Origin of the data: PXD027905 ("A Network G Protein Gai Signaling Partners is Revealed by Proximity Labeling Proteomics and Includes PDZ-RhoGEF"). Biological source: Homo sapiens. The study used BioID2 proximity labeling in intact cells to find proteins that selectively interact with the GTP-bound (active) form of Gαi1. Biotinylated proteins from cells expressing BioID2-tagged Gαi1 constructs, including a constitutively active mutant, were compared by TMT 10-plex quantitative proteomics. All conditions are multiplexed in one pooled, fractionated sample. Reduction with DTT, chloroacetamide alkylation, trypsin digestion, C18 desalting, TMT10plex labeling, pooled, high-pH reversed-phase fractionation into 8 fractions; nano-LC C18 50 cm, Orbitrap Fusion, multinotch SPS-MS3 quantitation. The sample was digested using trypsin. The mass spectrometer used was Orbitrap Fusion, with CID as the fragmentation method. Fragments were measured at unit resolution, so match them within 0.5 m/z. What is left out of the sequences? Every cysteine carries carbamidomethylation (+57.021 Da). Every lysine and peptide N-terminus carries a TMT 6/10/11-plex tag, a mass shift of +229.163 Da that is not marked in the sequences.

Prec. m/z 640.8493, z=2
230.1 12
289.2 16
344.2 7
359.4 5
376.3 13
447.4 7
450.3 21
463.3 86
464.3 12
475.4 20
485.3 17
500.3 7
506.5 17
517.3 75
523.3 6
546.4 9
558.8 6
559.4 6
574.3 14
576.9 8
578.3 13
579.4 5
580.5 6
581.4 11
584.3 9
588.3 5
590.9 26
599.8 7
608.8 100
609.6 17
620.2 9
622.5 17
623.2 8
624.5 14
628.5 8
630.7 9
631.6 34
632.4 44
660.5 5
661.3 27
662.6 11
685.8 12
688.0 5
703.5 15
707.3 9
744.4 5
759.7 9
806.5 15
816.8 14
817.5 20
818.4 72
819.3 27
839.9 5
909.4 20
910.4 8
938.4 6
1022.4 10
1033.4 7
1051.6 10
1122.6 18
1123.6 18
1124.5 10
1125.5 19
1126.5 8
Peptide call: NMVEDSK
Certainty: 99%
Modifications: only the fixed ones; Molecular formula: C48[13C]8H95N11[15N]2O18S; Precursor mass error: -0.6 ppm; From protein: Structural maintenance of chromosomes protein 2 (SMC2, O95347); Organism: Homo sapiens
Annotated peaks:
230.1 12 none
289.2 16 none
344.2 7 b1
359.4 5 y1-NH3
376.3 13 y1
447.4 7 a2
450.3 21 none
463.3 86 y2
464.3 12 y2 13C
475.4 20 b2
485.3 17 none
500.3 7 none
506.5 17 none
517.3 75 none
523.3 6 none
546.4 9 a3
558.8 6 none
559.4 6 none
574.3 14 b3
576.9 8 none
578.3 13 y3
579.4 5 y3 13C
580.5 6 none
581.4 11 none
584.3 9 none
588.3 5 none
590.9 26 none
599.8 7 none
608.8 100 none
609.6 17 none
620.2 9 none
622.5 17 none
623.2 8 none
624.5 14 none
628.5 8 none
630.7 9 none
631.6 34 prec-H2O 2+
632.4 44 none
660.5 5 none
661.3 27 none
662.6 11 none
685.8 12 none
688.0 5 none
703.5 15 b4
707.3 9 y4
744.4 5 none
759.7 9 none
806.5 15 y5
816.8 14 none
817.5 20 none
818.4 72 b5
819.3 27 b5 13C
839.9 5 none
909.4 20 none
910.4 8 none
938.4 6 none
1022.4 10 none
1033.4 7 none
1051.6 10 none
1122.6 18 none
1123.6 18 none
1124.5 10 none
1125.5 19 none
1126.5 8 none